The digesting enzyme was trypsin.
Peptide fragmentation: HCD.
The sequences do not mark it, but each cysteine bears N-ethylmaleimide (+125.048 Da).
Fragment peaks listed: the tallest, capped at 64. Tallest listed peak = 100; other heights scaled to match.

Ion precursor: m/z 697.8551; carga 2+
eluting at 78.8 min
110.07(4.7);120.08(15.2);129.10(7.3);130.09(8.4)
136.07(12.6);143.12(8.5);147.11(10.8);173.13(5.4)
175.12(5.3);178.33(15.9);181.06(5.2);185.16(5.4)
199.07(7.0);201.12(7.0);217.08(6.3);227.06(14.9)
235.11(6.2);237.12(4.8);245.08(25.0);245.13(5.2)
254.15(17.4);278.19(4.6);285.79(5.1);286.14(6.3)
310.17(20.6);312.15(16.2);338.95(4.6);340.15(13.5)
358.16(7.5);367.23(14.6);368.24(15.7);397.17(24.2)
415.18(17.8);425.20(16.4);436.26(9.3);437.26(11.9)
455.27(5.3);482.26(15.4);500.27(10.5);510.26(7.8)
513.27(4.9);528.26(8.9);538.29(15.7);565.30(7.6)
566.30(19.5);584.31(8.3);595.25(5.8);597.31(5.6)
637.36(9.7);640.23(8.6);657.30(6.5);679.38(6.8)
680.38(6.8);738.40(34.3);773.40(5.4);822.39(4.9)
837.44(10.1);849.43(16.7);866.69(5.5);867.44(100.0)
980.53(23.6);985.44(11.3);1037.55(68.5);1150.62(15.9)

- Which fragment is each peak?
  - y1-18, 129.10
- y1-17, 130.09
- imm Y, 136.07
- y1, 147.11
- internal-TV-28, 173.13
- internal-TV, 201.12
- a2, 217.08
- b2-18, 227.06
- b2, 245.08
- internal-DLG, 286.14
- y2, 310.17
- b3-18, 340.15
- b3, 358.16
- b4-18, 397.17
- b4, 415.18
- y3, 425.20
- y8-17(2+), 482.26
- a5, 500.27
- b5-18, 510.26
- b5, 528.26
- y4, 538.29
- y5, 637.36
- b6, 657.30
- y6, 738.40
- y7-18, 849.43
- y7, 867.44
- y8, 980.53
- y9, 1037.55
- y10, 1150.62

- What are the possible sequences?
  EDLGIETVLDYK (99%)

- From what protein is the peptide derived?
  Enoyl reductase (ER) domain-containing protein (AAT19DRAFT_12971, A0A2T0AD63, Rhodotorula toruloides), residues 294 to 305 (not unique: other genes encoding it, 2).

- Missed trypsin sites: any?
  No missed sites.

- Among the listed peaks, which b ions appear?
  b2, b3, b4, b5 and b6.